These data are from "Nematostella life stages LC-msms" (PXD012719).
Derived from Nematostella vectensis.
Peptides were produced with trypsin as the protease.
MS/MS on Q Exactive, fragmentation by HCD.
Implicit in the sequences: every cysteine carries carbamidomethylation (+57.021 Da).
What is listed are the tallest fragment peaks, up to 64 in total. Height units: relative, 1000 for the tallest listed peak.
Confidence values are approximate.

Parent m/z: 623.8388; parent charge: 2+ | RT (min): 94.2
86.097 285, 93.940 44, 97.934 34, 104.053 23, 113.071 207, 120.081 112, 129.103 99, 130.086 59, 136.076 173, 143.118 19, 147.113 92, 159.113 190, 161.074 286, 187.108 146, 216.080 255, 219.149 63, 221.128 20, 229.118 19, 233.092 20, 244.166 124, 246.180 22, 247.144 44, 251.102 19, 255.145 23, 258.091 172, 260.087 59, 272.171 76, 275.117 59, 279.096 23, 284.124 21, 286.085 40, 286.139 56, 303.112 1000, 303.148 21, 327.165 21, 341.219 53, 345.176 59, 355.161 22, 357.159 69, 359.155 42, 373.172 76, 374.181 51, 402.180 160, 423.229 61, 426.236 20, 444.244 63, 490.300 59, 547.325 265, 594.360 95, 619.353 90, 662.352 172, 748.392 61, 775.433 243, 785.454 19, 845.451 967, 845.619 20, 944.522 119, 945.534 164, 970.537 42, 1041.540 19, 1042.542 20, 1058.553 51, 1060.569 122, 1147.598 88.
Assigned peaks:
y1 147.11
y2 246.18
y4 490.30
y5 547.33
y6 662.35
y7 775.43
y9 945.53
y10 1060.57
y11 1147.60
b2 187.11
b4 359.16
y1-H2O 129.10
y1-NH3 130.09
y10-H2O 1042.54
b3-H2O 284.12
a2 159.11
internal-SDG 260.09
internal-DGL 286.14
internal-SDGL 373.17
immonium L/I 86.10
immonium F 120.08
Best hit: VSDGLLDGPFVK
Est. probability: 99%
Not ruled out: none found
Mods: none
Chemical formula: C57H91N13O18
Calculated mass: 1245.6605 Da
Error: +2.0 ppm
Explained intensity: 33%
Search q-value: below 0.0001
Source protein: Uncharacterized protein (NEMVEDRAFT_v1g242245, A7S1R9)
Protein's organism: Nematostella vectensis
Observed mass: 1245.663 Da